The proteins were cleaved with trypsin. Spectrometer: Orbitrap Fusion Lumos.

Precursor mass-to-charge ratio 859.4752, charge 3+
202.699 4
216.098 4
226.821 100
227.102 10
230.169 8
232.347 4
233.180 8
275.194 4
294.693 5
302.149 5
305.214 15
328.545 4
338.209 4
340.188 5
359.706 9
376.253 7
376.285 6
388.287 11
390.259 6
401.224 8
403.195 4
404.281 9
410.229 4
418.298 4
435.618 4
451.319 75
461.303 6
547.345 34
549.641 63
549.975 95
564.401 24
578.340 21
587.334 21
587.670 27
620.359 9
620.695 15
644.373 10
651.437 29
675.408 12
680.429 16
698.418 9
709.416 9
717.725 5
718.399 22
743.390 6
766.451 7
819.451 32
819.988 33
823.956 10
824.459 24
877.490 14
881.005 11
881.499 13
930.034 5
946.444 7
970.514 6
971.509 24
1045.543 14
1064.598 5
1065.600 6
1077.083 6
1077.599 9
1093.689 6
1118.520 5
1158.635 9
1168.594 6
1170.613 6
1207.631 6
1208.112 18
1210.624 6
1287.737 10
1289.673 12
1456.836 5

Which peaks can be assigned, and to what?
451.319 y1 +K[TMTpro], 294.693 y2²⁺ +H, 675.408 y3 +S, 338.209 y3²⁺, 877.490 y5 +AM, 1077.599 y7 +SI, 1287.737 y9 +PL, 644.373 y9²⁺, 766.451 y11²⁺ +LM, 376.253 b1 +[TMTpro]-A, 718.399 b4 +VNE, 819.451 b5 +T, 1045.543 b7 +PE, 1158.635 b8 +L, 1289.673 b9 +M, 587.334 y8-NH3²⁺, 340.188 internal PEL, 305.214 intact tag

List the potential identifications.
[TMTpro]-AVNETPELMPLSIAMSHK[TMTpro] (prob. 99%)

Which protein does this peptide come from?
S-adenosylmethionine synthase (metK, Q6MPK2), residues 127 to 144.

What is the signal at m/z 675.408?
The ion y3 gives the peak at m/z 675.408; it corresponds to the last 3 residues (SHK), charge 1+.